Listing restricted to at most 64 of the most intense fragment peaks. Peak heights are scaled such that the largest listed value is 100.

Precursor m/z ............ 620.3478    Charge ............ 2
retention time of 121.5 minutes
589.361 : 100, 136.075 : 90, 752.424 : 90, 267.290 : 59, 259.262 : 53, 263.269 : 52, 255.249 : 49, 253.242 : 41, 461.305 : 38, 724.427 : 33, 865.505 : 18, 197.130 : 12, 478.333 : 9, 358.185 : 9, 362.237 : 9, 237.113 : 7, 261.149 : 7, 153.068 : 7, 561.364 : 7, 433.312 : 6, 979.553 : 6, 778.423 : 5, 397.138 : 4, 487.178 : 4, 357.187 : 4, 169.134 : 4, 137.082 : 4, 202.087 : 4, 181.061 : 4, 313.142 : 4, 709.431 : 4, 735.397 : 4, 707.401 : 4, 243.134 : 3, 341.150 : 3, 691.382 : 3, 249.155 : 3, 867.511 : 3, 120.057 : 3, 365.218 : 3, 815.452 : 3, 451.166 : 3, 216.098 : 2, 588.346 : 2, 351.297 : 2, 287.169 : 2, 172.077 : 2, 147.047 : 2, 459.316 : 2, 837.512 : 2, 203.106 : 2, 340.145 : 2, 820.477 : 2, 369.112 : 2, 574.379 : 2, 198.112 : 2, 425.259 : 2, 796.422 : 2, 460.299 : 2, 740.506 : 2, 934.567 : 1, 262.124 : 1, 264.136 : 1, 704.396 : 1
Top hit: [+304.2071]-GVQYLNEI
Estimated confidence: fairly confident, 95%
Modified residues: a TMTpro tag on the N-terminus | Molecular formula: C50[13C]7H91N11[15N]2O17 | Precursor mass error: -1.7 ppm | Explained intensity: 50% | Bond coverage: 6 of 7 | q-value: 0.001 | Observed mass: 1238.681 Da | Peptide ends: one end was not made by the enzyme | Residues whose order the peaks leave open: E7-I8
Matched peaks: 136.08 = imm(Y), 243.13 = y(2)-H2O, 261.15 = y(2), 362.24 = b(1), 433.31 = a(2), 461.31 = b(2), 561.36 = a(3), 589.36 = b(3), 724.43 = a(4), 735.40 = b(4)-NH3, 752.42 = b(4), 837.51 = a(5), 865.51 = b(5), 979.55 = b(6)

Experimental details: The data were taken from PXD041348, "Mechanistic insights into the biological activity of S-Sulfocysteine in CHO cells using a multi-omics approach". Species: Cricetulus griseus. Recorded for this sample: run type: fraction series; strain: CHO-K1 GS; material: cells; extract: tryptic peptides, high pH reversed-phase fraction; fraction: fraction 2. Protease: trypsin. Measured on timsTOF Pro.